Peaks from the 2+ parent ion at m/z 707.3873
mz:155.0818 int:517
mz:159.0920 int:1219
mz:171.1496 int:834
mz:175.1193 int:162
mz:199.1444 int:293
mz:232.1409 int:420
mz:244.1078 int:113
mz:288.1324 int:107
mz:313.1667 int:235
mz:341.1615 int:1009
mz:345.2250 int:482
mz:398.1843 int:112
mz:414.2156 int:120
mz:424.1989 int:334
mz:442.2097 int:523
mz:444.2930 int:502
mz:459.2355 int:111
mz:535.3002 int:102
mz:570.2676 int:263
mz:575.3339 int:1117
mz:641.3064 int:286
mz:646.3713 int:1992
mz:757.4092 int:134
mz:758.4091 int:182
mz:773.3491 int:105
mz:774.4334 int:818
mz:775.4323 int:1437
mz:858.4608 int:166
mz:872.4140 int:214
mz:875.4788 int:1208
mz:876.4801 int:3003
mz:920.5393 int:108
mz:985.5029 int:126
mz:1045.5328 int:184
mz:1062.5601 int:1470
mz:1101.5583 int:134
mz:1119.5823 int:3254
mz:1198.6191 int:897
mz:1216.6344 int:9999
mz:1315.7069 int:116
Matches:
- VVPGWTQAMVIGR | near certain
Elemental formula: C64H104N18O16S; Monoisotopic mass: 1412.7598 Da; Precursor error: +0.1 ppm; Bonds covered: 9 of 12; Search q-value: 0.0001
Annotated peaks:
imm(W) 159.0920
a2 171.1496
y1 175.1193
b2 199.1444
y2 232.1409
internal PGW 341.1615
y3 345.2250
internal PGWT 442.2097
y4 444.2930
internal PGWTQ 570.2676
y5 575.3339
internal PGWTQA 641.3064
y6 646.3713
y7-NH3 757.4092
y7 774.4334
y8 875.4788
y10-NH3 1101.5583

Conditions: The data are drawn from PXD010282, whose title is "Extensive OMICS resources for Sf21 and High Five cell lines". Organisms in this study: Spodoptera frugiperda and Trichoplusia ni. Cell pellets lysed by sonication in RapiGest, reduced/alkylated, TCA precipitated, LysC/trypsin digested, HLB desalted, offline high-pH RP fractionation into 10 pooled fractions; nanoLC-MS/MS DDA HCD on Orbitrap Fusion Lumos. Experimental condition: strain: High Five; material: cells; extract: tryptic peptides, high pH reversed-phase prefractionated; method: MaxQuant Andromeda peak list, HCD FTMS. Digestion protease: trypsin. Fragment peaks have been charge-reduced to 1+ wherever their charge could be determined.